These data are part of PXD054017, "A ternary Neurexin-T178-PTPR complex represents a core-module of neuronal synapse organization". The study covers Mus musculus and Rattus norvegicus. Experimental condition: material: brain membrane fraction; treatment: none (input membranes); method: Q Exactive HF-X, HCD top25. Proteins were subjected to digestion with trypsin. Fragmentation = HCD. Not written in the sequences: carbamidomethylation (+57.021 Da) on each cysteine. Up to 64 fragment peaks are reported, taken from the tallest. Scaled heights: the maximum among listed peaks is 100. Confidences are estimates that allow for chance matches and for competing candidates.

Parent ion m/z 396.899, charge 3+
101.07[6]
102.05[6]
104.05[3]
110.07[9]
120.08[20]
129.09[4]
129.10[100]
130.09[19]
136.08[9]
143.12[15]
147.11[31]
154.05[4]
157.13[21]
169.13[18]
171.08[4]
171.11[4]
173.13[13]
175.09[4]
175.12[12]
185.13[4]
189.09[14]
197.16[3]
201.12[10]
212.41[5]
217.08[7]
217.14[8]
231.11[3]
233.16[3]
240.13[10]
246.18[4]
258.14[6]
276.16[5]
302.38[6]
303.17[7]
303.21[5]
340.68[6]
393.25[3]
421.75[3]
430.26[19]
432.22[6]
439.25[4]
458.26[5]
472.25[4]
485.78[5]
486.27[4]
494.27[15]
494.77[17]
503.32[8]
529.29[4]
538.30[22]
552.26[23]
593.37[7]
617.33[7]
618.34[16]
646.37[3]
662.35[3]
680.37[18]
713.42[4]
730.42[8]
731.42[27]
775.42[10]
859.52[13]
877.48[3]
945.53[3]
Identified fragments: 102.05 (E immonium), 129.10 (y(1)-H2O), 130.09 (y(1)-NH3), 147.11 (y(1)), 173.13 (a(2)), 201.12 (b(2)), 240.13 (int. SLG-H2O), 246.18 (y(2)), 258.14 (int. SLG), 303.21 (y(3)), 421.75 (y(8)-NH3^2), 430.26 (y(8)^2), 458.26 (b(4)), 485.78 (y(9)-H2O^2), 503.32 (y(5)), 529.29 (y(10)-H2O^2), 538.30 (y(10)^2), 618.34 (y(6)), 713.42 (y(7)-H2O), 731.42 (y(7)), 859.52 (y(8))
First choice: ISEKLDSLGVK, probability 0.99
Mods: none
Elemental formula: C52H93N13O18
Monoisotopic mass: 1187.6762 Da
Share of listed intensity explained: 49%
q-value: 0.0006